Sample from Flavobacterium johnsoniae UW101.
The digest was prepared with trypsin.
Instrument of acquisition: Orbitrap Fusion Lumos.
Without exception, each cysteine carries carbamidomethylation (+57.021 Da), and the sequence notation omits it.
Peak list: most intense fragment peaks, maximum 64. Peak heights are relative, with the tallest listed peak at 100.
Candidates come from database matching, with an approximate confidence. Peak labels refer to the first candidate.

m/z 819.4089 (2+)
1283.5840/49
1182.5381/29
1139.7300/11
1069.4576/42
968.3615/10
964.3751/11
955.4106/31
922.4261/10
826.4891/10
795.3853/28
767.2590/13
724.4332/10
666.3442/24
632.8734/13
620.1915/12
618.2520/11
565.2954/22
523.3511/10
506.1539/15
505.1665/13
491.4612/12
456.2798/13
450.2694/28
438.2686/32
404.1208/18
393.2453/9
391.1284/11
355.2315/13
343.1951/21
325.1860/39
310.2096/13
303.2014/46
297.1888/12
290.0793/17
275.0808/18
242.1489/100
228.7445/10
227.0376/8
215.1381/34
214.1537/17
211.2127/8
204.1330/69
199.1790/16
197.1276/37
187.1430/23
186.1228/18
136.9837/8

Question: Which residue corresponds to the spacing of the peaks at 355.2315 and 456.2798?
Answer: Here the gap is 101.0483, a match for threonine (T) with its residue mass of 101.0477.

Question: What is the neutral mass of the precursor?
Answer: It comes to 1636.803 Da, via (m/z − 1.00728) × 2.

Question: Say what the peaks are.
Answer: 186.12: y2-H2O, 187.14: internal IT-CO, 197.13: internal IT-H2O, 204.13: y2, 214.15: a3, 215.14: internal IT, 242.15: b3, 275.08: internal NC, 290.08: internal CE, 303.20: y3, 355.23: b4, 391.13: internal CET, 404.12: internal NCE, 438.27: b5-H2O, 450.27: y4, 456.28: b5, 505.17: internal NCET, 506.15: internal CETD, 565.30: y5, 666.34: y6, 795.39: y7, 955.41: y8, 1069.46: y9, 1182.54: y10, 1283.58: y11

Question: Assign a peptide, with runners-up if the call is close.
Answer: GAIITLNCETDFVGK (confident)

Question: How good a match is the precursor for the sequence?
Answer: Calculated m/z: 819.4138; error: -6.0 ppm.

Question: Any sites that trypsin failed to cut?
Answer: Zero missed sites.

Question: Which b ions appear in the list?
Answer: b3, b4 and b5.